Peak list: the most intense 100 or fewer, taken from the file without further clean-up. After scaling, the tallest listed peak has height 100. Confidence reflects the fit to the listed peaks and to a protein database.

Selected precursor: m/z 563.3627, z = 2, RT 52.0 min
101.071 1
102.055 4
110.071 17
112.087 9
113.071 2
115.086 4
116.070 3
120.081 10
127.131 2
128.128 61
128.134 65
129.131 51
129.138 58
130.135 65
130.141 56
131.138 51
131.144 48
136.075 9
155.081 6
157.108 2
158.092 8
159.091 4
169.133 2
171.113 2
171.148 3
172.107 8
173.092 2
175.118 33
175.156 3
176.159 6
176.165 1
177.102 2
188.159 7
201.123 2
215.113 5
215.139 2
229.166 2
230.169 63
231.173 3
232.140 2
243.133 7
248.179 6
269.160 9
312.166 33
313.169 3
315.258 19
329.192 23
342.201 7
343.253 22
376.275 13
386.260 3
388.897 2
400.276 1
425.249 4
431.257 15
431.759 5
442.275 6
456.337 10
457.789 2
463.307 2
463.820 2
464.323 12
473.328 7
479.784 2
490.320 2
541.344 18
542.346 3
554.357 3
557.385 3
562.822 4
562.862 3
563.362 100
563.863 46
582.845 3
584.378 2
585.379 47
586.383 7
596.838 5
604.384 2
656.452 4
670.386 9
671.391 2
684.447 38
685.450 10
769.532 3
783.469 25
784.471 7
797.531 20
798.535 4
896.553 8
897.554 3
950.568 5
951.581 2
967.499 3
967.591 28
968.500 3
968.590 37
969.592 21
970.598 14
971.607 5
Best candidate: [TMT6plex]-ILEVLPGR
Certainty: near certain
Mods: a TMT 6/10/11-plex tag on the N-terminus | Elemental formula: C49[13C]4H93N12[15N]O13 | Theoretical neutral mass: 1124.7120 Da | Mass error: -1.1 ppm | Share of listed intensity explained: 77% | Bonds covered: 7 of 7 | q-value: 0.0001 | Protein match: rRNA methyltransferase 2, mitochondrial (MRM2, Q9UI43)
Peak assignments:
563.362: precursor++
128.134: reporter ion
130.135: reporter ion
230.169: tag ion
128.128: reporter ion
129.138: reporter ion
130.141: reporter ion
131.138: reporter ion
129.131: reporter ion
131.144: reporter ion
585.379: b3
563.863: precursor++ isotope
684.447: b4
175.118: y1
312.166: y3-NH3
783.469: y7
329.192: y3
343.253: b1
797.531: b5
315.258: a1
541.344: y5
456.337: b2
685.450: b4 isotope
670.386: y6
112.087: imm R-NH3
158.092: y1-NH3
586.383: b3 isotope
243.133: int LE
342.201: int LEV
784.471: y7 isotope
155.081: int PG
442.275: y4
215.113: y2-NH3
656.452: a4
425.249: y4-NH3
798.535: b5 isotope
102.055: imm E
769.532: a5
557.385: a3
231.173: tag ion isotope
542.346: y5 isotope
313.169: y3-NH3 isotope
554.357: precursor-H2O++
215.139: int LE-CO
671.391: y6 isotope
127.131: reporter ion
157.108: y1-H2O
232.140: y2

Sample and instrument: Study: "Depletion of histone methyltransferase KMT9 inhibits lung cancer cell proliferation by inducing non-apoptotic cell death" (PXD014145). Sample species: Homo sapiens. Conditions of this sample: strain: A549; material: cells; time: 3 days after transfection; medium: DMEM with 10% fetal calf serum; mixed conditions: siControl and siKMT9alpha knock-down, 4 replicates each. The proteins underwent trypsin digestion. MS instrument: Q Exactive | fragmentation: HCD.